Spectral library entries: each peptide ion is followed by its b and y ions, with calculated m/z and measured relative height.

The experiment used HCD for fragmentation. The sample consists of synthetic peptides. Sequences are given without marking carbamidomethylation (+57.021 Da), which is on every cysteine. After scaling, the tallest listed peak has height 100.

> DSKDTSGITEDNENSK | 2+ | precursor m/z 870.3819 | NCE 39
147.1128/32 y1
203.0663/8 b2
234.1448/81 y2
331.1612/83 b3
348.1878/88 y3
446.1881/100 b4
477.2303/38 y4
547.2358/23 b5
575.2490/9 b11(2+)
591.2733/64 y5
634.2679/9 b6
691.2893/10 b7
706.3002/62 y6
769.3525/9 y14(2+)
804.3734/15 b8
835.3428/36 y7
936.3905/83 y8
1049.4746/8 y9
1106.4960/38 y10
1193.5281/45 y11
1294.5757/27 y12
1392.5762/15 b13
1409.6027/25 y13

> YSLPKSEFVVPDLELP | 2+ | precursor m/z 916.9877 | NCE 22
116.0706/12 y1
229.1547/27 y2
358.1973/2 y3
364.1867/1 b3
526.2766/2 b9(2+)
575.8108/2 b10(2+)
681.8506/4 b12(2+)
683.3610/50 y6
735.3979/5 y13(2+)
738.3926/8 b13(2+)
782.4294/11 y7
791.9400/2 y14(2+)
802.9139/55 b14(2+)
805.4091/2 b7
859.4560/44 b15(2+)
952.4775/3 b8
1051.5459/18 b9
1150.6143/100 b10
1362.6940/2 b12
1469.7886/2 y13
1475.7781/2 b13
1604.8207/7 b14
1717.9047/2 b15

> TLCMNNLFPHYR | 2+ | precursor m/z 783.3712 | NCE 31
175.1190/12 y1
215.1390/11 b2
338.1823/11 y2
375.1697/14 b3
475.2412/9 y3
506.2101/1 b4
530.7698/1 y8(2+)
572.2939/100 y4
596.2900/1 y9(2+)
676.3054/4 y10(2+)
719.3624/41 y5
734.2960/2 b6
832.4464/15 y6
847.3801/3 b7
946.4894/17 y7
1060.5323/28 y8
1191.5728/22 y9
1228.5602/1 b10
1351.6034/21 y10

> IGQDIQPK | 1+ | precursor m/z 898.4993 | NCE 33
147.1128/5 y1
244.1656/46 y2
299.1714/23 b3
372.2242/15 y3
414.1983/100 b4
485.3082/17 y4
527.2824/32 b5
600.3351/5 y5
655.3409/20 b6
728.3937/5 y6
785.4152/8 y7

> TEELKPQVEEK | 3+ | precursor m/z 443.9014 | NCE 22
147.1128/3 y1
203.1026/51 y3(2+)
231.0975/51 b2
252.6368/1 y4(2+)
276.1554/7 y2
301.1632/1 b5(2+)
349.6896/1 b6(2+)
360.1401/5 b3
365.1925/6 y6(2+)
405.1980/1 y3
413.7189/1 b7(2+)
429.2400/14 y7(2+)
463.2531/1 b8(2+)
473.2242/1 b4
485.7820/21 y8(2+)
504.2664/2 y4
527.7744/1 b9(2+)
550.3033/100 y9(2+)
592.2957/1 b10(2+)
614.8246/28 y10(2+)
632.3250/1 y5
729.3777/13 y6
826.4305/1 b7
857.4727/1 y7
970.5568/1 y8
1054.5415/1 b9